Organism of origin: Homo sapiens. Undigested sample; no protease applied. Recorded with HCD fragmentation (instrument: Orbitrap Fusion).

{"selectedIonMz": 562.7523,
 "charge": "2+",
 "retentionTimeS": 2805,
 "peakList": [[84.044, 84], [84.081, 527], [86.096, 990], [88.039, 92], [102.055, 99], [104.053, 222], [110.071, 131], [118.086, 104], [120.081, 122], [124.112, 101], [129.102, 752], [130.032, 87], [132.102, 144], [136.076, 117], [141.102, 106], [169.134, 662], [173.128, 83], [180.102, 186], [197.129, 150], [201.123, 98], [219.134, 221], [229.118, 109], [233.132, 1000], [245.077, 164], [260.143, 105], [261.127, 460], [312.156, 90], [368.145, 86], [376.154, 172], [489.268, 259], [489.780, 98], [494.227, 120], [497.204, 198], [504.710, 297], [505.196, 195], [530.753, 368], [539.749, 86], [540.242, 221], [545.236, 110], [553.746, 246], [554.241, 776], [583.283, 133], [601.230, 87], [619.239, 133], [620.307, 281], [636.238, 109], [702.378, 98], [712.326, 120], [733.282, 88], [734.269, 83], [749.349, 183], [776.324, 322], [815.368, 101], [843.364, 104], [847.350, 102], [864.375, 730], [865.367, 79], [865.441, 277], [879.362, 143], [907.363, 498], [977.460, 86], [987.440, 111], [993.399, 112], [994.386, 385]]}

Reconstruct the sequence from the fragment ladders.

Neutral mass 1123.490 Da (precursor m/z 562.7523, 2+).

The y series is read from the C-terminus and starts from water plus a proton (19.018):
y1 132.102: +113.084 = L/I
y(n) 489.268: +357.166 = a gap, left open
y(n) 620.307: +131.039 = M
y(n) 749.349: +129.042 = E
y(n) 864.375: +115.026 = D
y(n) 977.460: +113.085 = L/I
Between the last y ion and the whole peptide (MH+): 147.04 = M(+15.99)

The b ions, taken from the N-terminus, build up from a proton (1.007):
b2 261.127: +260.120 = a gap that fits L/I + M(+15.99), or P + Y (order open)
b3 376.154: +115.027 = D
b4 505.196: +129.042 = E
b5 636.238: +131.042 = M
b7 879.362: +243.124 = a gap that fits D + K, or R + S (order open)
b8 993.399: +114.037 = N
What remains between the final b ion and the whole peptide (MH+, less water)? 113.09 = L/I

These singly charged ions give only part of the sequence: M[+15.9949]LDEM{243.124}NL. Read L as L or I.

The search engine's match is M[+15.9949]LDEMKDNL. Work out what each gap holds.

243.124 = KD (calculated 243.122)
The peptide's calculated mass is 1123.489 Da.

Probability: 99%
Fragment assignments: Imm-E-H2O at 84.044 | Imm-K-NH3 at 84.081 | Imm-L/I at 86.096 | Imm-D at 88.039 | Imm-E at 102.055 | Imm-M at 104.053 | y(1) at 132.102 | b(2)-CH4SO at 197.129 | y(2)-NH3 at 229.118 | a(2) at 233.132 | internal-DE at 245.077 | internal-MK at 260.143 | b(2) at 261.127 | b(3)-CH4SO at 312.156 | b(3) at 376.154 | y(4) at 489.268 | b(8) 2+ at 497.204 | b(4) at 505.196 | parent-CH4SO 2+ at 530.753 | parent-H2O 2+ at 553.746 | parent-NH3 2+ at 554.241 | y(5) at 620.307 | b(5) at 636.238 | y(6) at 749.349 | y(7)-NH3 at 847.350 | y(7) at 864.375 | b(7) at 879.362 | y(8) at 977.460 | b(8) at 993.399